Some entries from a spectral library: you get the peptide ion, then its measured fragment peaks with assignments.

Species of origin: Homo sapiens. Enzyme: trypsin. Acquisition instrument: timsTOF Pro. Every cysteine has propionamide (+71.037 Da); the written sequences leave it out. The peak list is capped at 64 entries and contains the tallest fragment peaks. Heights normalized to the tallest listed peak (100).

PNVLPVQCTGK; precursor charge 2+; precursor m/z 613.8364
212.107 12 b2
266.152 3
311.171 33 b3
325.187 5 int(PVQ)
355.195 3
379.235 6
380.651 2
396.259 11 a4
397.269 3
402.219 2
413.166 2
424.257 10 b4
438.275 3 int(LPVQ)
477.251 3
479.230 14 y4
481.229 6
485.287 3
499.234 3 int(PVQC)
530.789 2
537.372 2
539.250 2
555.242 2
560.238 2
563.301 3
582.279 3
589.278 4 y5-H2O
591.263 4
596.268 2
601.278 2
605.241 2
606.289 2
607.289 11 y5
608.284 2
621.380 2
636.359 2
657.307 2 int(PVQCTG)
659.314 2
680.372 2
683.387 2
688.346 3 y6-H2O
706.357 5 y6
716.362 8
717.378 3
748.432 3 b7
768.386 3
786.401 3
803.410 100 y7
816.447 2
856.929 3
870.392 4
870.414 2
884.393 6
895.306 2
912.490 5
914.491 3
916.492 28 y8
938.461 3
969.515 2
1003.543 2
1015.559 4 y9
1015.580 2
1016.561 7
1129.600 7 y10
1140.569 3
Match confidence: firm, 99%

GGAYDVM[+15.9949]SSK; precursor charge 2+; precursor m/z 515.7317
199.109 8
218.123 5
235.076 6
240.111 6
301.119 7
304.101 6
315.181 8
321.182 9
325.141 7
334.144 8 int(VM[+15.9949]S)
356.644 11
361.169 5
371.656 6
382.687 5
386.209 5
387.644 7
404.215 13 y4-CH4SO
405.154 6
407.733 5
412.200 5
413.195 5
428.124 5
430.207 6
430.671 6
435.542 6
441.155 9
453.143 5
468.213 28 y4
469.125 7
469.183 5
470.220 7
483.202 7
484.693 7
486.684 6
492.213 6
493.197 14
499.202 5
503.283 32 y5-CH4SO
507.252 5
518.266 20
525.201 10 int(YDVM[+15.9949])
543.296 8
544.280 6
549.221 5
562.297 6
567.282 49 y5
572.337 5
576.288 7
618.290 5
618.311 53 y6-CH4SO
632.351 5
646.354 9
682.309 100 y6
710.241 5
743.331 6
772.450 5
781.379 34 y7-CH4SO
783.367 18
827.365 11 y7-H2O
845.372 50 y7
847.432 13
918.409 5
934.459 19
953.493 6
Match confidence: firm, 99%

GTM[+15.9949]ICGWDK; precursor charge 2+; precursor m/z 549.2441
233.129 4
245.078 4
262.141 17 y2
288.100 8 b3-H2O
314.135 6
364.184 6
371.246 5
401.682 6
407.196 4
411.188 4
418.155 10 int(CGW)
425.212 14
438.208 20
448.220 9 y3
453.692 4
464.211 5
479.729 9
481.713 5
488.739 5
489.265 5
490.718 4
496.721 4
503.242 6
505.224 4
505.243 40 y4
508.241 14
512.224 5 y8-NH3 2+
517.244 5 precursor-CH4SO 2+
524.190 4
529.247 5 b5-CH4SO
533.183 10 int(CGWD)
540.237 8 precursor-H2O 2+
547.285 7
639.314 7
646.270 6
661.288 6
662.273 7
669.285 16
670.287 28
671.276 20
671.300 4
679.286 100 y5
681.274 4
694.352 10
701.404 4
731.386 4
745.399 5
774.430 7
782.368 9
783.370 16
792.369 78 y6
802.341 7
803.360 8
824.391 5
848.381 4
866.402 4
871.391 13
873.441 9
875.408 20 y7-CH4SO
877.402 5
884.424 14
885.417 4
939.405 26 y7
999.454 4
Match confidence: firm, 99%